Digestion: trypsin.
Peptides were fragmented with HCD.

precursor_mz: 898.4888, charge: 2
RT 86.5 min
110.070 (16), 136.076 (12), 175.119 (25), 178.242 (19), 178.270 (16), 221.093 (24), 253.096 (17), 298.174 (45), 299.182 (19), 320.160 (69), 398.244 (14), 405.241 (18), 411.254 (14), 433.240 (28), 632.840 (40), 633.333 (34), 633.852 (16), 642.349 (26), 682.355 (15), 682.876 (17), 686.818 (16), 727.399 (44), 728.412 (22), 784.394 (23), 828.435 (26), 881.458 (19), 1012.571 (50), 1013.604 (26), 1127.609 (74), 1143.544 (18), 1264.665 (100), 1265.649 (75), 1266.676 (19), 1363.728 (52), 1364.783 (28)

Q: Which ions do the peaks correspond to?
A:
1264.665  y11
1127.609  y10
320.160  b3
1363.728  y12
1012.571  y9
727.399  y6
632.840  y11 2+
433.240  b4
175.119  y1
221.093  b2
784.394  b7
110.070  immonium H
136.076  immonium Y

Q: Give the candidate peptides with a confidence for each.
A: YGVIVHDIATPNLIDR - 99%

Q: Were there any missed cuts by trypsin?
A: Missed cleavages: none.

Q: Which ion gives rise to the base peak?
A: The ion y11 gives the peak at m/z 1264.665; it corresponds to the last 11 residues (HDIATPNLIDR), charge 1+.